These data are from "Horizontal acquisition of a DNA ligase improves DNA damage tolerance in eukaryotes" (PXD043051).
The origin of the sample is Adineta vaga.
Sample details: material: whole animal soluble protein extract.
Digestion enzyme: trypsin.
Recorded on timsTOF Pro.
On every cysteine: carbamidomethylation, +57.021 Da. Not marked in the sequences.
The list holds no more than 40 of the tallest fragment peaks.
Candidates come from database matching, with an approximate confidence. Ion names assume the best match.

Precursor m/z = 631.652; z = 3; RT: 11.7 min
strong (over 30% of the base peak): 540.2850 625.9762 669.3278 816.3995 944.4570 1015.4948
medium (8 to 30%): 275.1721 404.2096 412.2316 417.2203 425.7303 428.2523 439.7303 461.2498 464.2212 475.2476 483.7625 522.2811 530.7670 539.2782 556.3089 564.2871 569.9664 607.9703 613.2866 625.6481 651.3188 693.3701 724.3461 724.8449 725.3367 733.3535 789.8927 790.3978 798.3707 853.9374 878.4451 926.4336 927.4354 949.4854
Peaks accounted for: 275.1721 y3 +AGK; 412.2316 y4 +H; 540.2850 y5 +Q; 669.3278 y6 +E; 816.3995 y7 +F; 944.4570 y8 +Q; 1015.4948 y9 +A; 733.3535 y13^2+; 789.8927 y14^2+ +L; 853.9374 y15^2+ +K; 607.9703 y16^3+ +D; 428.2523 b4; 556.3089 b5 +Q; 693.3701 b6 +H; 404.2096 b7^2+ +N; 878.4451 b8 +A; 439.7303 b8^2+; 949.4854 b9 +A; 475.2476 b9^2+; 539.2782 b10^2+ +Q; 651.3188 y6-H2O; 926.4336 y8-H2O; 927.4354 y8-NH3; 464.2212 y8-NH3^2+; 724.3461 y13-H2O^2+; 724.8449 y13-NH3^2+; 790.3978 b7-NH3; 530.7670 b10-NH3^2+; 625.6481 precursor-H2O^3+; 625.9762 precursor-NH3^3+
Peptide call: ADKLQHNAAQFEQHAGK (firm)
Monoisotopic mass: 1891.9289 Da
Matched intensity: 83%
Precursor neutral mass: 1891.934 Da